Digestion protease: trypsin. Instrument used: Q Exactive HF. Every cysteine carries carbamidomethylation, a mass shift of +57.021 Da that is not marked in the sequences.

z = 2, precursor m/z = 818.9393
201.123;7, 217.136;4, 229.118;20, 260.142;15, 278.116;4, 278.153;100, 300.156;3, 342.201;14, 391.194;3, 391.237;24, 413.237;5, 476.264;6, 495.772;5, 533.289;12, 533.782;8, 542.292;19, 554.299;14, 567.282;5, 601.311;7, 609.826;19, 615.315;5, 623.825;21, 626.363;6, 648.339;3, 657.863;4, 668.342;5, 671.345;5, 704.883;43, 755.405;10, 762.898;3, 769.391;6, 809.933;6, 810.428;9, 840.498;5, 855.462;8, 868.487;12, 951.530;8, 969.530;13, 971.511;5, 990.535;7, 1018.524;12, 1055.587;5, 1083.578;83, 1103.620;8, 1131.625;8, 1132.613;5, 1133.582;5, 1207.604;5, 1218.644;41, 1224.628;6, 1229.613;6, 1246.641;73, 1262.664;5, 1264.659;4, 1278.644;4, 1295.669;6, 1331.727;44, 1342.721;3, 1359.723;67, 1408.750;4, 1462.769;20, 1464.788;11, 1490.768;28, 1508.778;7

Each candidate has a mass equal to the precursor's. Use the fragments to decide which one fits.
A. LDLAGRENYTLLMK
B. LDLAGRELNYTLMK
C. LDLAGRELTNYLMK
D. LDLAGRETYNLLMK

C. Matched b and y fragment ions: 17 for A, 18 for B, 23 for C and 17 for D.

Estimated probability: 0.99
Ion assignments: 201.123: a2, 229.118: b2, 260.142: y2-H2O, 278.153: y2, 300.156: internal DLA, 342.201: b3, 391.194: internal NYL, 391.237: y3, 413.237: b4, 476.264: b9-H2O++, 533.289: b10-H2O++, 533.782: b10-NH3++, 542.292: b10++, 554.299: y4, 615.315: b11-NH3++, 623.825: b11++, 626.363: b6, 648.339: y11++, 668.342: y5, 704.883: y12++, 755.405: b7, 769.391: y6, 809.933: p-H2O++, 810.428: p-NH3++, 840.498: a8, 868.487: b8, 951.530: b9-H2O, 969.530: b9, 1055.587: a10, 1083.578: b10, 1207.604: y10-NH3, 1218.644: a11, 1224.628: y10, 1229.613: b11-NH3, 1246.641: b11, 1278.644: y11-NH3, 1295.669: y11, 1331.727: a12, 1359.723: b12, 1408.750: y12, 1462.769: a13, 1490.768: b13